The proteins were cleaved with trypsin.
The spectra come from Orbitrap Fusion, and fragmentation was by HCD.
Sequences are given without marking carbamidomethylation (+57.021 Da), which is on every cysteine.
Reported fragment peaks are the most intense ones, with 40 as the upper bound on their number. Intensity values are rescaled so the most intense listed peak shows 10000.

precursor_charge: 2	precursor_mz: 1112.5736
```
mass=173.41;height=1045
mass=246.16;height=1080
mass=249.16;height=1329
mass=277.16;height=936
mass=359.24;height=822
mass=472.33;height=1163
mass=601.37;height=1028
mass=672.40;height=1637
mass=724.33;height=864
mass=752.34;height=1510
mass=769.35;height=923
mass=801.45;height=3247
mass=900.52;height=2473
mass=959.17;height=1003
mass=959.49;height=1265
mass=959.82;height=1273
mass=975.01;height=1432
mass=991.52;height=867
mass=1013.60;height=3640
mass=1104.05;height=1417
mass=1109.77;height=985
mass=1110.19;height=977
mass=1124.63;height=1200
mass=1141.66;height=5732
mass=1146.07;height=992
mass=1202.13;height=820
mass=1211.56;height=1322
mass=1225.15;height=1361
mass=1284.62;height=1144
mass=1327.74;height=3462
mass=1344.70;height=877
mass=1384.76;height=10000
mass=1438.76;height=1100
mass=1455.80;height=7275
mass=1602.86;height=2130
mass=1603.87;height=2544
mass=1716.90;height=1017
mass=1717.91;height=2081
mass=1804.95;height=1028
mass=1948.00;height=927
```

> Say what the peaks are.
246.16 y2
249.16 a2
277.16 b2
359.24 y3
472.33 y4
601.37 y5
672.40 y6
752.34 b7-NH3
769.35 b7
801.45 y7
900.52 y8
1013.60 y9
1104.05 p-NH3 2+
1124.63 y10-NH3
1141.66 y10
1211.56 b11
1327.74 y11
1384.76 y12
1438.76 y13-NH3
1455.80 y13
1602.86 y14
1603.87 y14 isotope
1716.90 y15
1717.91 y15 isotope
1948.00 y18

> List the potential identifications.
YIGSSNFAGWQLVEAELLAR
P(correct): 0.99

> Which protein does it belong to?
L-glyceraldehyde 3-phosphate reductase (gpr2, A0A0D8FTV8), residues 145 to 164.

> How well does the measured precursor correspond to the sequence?
+0.1 ppm, based on a calculated m/z of 1112.5735.